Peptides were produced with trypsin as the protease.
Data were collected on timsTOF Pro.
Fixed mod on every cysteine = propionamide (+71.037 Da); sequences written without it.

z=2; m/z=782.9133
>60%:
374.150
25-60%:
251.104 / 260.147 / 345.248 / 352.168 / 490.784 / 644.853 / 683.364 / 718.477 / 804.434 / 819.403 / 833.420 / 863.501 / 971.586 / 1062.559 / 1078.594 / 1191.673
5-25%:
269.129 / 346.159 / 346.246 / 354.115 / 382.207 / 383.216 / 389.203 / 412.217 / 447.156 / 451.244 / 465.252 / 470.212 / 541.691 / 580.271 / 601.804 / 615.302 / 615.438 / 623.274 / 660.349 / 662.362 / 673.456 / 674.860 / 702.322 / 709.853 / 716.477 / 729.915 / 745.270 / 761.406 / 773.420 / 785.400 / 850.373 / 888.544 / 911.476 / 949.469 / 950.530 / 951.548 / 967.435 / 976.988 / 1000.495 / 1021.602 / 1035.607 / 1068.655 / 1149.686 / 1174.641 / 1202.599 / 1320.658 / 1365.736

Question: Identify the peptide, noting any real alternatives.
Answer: AQCIQSM[Oxidation]TR[Deamidated]LVVK
Match confidence: good
Next best: none in contention

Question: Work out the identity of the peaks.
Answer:
345.25	y3
346.16	a3
374.15	b3
470.21	b4-NH3
615.30	b5
674.86	y11-NH3²⁺
683.36	y11²⁺
702.32	b6
709.85	b12²⁺
716.48	y6
863.50	y7
950.53	y8
1078.59	y9
1174.64	y10-NH3
1191.67	y10
1365.74	y11

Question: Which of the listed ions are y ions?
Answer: y3, y6, y7, y8, y9, y10 and y11.

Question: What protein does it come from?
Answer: Septin-4 (SEPTIN4, O43236), residues 409 to 421.